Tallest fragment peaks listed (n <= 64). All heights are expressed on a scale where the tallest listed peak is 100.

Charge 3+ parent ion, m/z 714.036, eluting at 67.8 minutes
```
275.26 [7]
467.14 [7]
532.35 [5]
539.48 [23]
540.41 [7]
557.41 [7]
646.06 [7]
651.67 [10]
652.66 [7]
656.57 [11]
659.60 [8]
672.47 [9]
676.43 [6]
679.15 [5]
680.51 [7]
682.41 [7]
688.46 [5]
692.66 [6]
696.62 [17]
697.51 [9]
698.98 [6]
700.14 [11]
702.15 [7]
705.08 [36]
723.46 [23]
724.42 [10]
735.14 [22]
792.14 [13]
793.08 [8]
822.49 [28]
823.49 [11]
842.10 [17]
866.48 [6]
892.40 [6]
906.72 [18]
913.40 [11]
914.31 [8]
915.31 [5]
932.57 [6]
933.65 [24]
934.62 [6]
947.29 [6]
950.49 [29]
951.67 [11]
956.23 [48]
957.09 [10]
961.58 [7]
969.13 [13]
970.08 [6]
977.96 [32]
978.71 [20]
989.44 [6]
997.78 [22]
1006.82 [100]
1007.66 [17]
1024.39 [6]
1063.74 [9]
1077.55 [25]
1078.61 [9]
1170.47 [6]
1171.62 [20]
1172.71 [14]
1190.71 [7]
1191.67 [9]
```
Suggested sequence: KTVEVDGYNAIQVGFEDKK
How sure: almost certain
Not ruled out: none in contention
PTMs: none
Chemical formula: C95H150N24O32
Intensity explained: 54%
Source protein: Large ribosomal subunit protein uL3 (rplC, A6QJ92)
Protein positions: 39-57
Species: Staphylococcus aureus
Neutral mass: 2139.086 Da
Order taken from the database: G7-Y8, N9-A10, G14-D17
Matched peaks:
y2 +KK: 275.26
y6: 723.46
y7 +V: 822.49
y8 +Q: 950.49
y9 +I: 1063.74
y9(2+): 532.35
y13(2+): 735.14
y15(2+) +VD: 842.10
y16(2+) +E: 906.72
y17(2+) +V: 956.23
y18(2+) +T: 1006.82
b5: 557.41
b6 +D: 672.47
b8 +GY: 892.40
b10 +NA: 1077.55
b10(2+): 539.48
b11 +I: 1190.71
b17(2+): 933.65
y8-H2O: 932.57
b18(2+) or y18-H2O(2+): 997.78
y6 iso1: 724.42
y7 iso1: 823.49
y8 iso1: 951.67
b10 iso1: 1078.61

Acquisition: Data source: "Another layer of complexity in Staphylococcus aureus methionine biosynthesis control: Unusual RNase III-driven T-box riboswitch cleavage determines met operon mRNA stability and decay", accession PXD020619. Taxonomy: Staphylococcus aureus subsp. aureus str. Newman. Conditions of this sample: strain: Newman; material: cells; medium: chemically defined medium without methionine; treatment: methionine addition after methionine deprivation; dose: 10 mM methionine; time: 240 min after methionine addition; method: Orbitrap Elite, label-free. The digesting enzyme was trypsin. MS/MS fragmentation: CID. Low-resolution MS/MS; allow 0.5 m/z on fragment masses.